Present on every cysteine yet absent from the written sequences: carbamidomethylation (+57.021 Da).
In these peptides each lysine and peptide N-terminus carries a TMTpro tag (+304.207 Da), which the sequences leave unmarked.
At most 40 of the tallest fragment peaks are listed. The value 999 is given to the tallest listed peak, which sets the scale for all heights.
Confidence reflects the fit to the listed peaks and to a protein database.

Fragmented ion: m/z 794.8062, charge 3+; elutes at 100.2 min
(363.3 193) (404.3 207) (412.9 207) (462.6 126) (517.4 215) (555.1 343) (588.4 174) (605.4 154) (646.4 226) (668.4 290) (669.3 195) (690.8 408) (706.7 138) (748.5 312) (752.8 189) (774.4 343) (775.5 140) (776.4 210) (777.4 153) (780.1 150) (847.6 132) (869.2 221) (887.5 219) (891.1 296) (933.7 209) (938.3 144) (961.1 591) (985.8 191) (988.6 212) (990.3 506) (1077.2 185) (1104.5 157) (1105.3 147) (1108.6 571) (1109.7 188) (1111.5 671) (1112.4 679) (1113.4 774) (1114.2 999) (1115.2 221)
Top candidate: VLEQLTGQTPVFSKAR (confident, 99%)
Modified residues: only the fixed ones
Elemental formula: C95[13C]14H182N24[15N]4O30
Monoisotopic mass: 2381.3928 Da
Explained intensity: 35%
Backbone bonds with an ion: 8 of 15
Source protein: Large ribosomal subunit protein uL5 (Rpl11, P62914)
Location: 39-54
Identified fragments: b1 at 404.3 | b2 at 517.4 | y7 2+ at 555.1 | y8 2+ at 605.4 | b3 at 646.4 | y11 2+ at 748.5 | b4 at 774.4 | b4 isotope at 775.5 | y13 2+ at 869.2 | b5 at 887.5 | y14 2+ at 933.7 | b6 at 988.6 | y15 2+ at 990.3 | y7 at 1108.6 | y7 isotope at 1109.7

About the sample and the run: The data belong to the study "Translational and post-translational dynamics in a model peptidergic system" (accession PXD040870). Organism(s): Rattus norvegicus. The sample: strain: Sprague Dawley; material: supraoptic nucleus (neuronal cell bodies); group: treatments mixed within TMT plex: control and 48 h water deprivation; fraction: 12. Cleaved with trypsin. The mass spectrometer used was Orbitrap Fusion Lumos, with CID as the fragmentation method. Fragment tolerance: 0.5 m/z.